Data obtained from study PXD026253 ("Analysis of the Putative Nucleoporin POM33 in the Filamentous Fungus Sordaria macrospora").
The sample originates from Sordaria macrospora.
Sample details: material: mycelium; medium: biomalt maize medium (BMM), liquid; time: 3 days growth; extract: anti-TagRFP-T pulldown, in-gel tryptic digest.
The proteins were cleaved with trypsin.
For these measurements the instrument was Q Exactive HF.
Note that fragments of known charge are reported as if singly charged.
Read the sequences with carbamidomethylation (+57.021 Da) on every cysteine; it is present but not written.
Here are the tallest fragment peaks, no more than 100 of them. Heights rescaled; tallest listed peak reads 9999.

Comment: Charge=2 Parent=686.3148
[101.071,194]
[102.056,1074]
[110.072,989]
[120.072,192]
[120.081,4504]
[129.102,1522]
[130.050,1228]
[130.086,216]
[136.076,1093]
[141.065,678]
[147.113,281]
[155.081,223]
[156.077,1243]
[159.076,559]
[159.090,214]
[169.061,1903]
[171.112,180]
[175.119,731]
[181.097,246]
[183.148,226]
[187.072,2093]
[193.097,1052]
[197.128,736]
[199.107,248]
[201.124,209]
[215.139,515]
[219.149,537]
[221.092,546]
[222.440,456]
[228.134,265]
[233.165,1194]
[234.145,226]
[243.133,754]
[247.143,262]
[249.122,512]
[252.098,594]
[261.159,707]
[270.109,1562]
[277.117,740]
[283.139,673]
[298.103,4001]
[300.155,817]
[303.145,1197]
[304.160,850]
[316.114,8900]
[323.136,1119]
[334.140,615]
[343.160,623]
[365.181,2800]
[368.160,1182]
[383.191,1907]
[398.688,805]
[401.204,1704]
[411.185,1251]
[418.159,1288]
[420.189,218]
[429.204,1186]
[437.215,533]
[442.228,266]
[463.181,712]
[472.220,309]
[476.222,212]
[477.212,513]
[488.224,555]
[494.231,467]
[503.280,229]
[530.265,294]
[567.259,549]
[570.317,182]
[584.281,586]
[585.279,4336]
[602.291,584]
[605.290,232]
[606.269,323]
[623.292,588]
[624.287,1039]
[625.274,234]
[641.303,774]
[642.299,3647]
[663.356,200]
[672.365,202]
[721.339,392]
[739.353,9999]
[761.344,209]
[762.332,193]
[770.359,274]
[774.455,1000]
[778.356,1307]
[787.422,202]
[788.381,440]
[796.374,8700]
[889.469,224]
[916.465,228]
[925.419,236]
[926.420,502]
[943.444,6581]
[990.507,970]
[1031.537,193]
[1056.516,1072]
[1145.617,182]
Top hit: EGEIFGPGPGQFH 90%
Modifications: none | Chemical formula: C63H86N16O19 | Bond coverage: 10 of 12 | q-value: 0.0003 | Protein match: Uncharacterized protein (SMACR_05693, A0A8S8ZV98) | Residues: 852-864 | Organism: Sordaria macrospora | Precursor neutral mass: 1370.615 Da | Order not fixed by the main ion series: E1-G2, G10-Q11
Annotation: y1 (156.077); y2 (303.145); y4 (488.224); y5 (585.279); y6 (642.299); y7 (739.353); y8 (796.374); y8++ (398.688); y9 (943.444); y9++ (472.220); b2 (187.072); b3 (316.114); y6-NH3 (625.274); y9-NH3 (926.420); y11-H2O++ (584.281); b2-H2O (169.061); b3-H2O (298.103); b4-H2O (411.185); a1 (102.056); a2 (159.076); int(GP) (155.081); int(EI-CO) (215.139); int(IF-CO) (233.165); int(EI) (243.133); int(IF) (261.159); int(PGQ) (283.139); int(GEI) (300.155); int(PGPGQ) (437.215); immonium Q (101.071); immonium H (110.072); immonium F (120.081)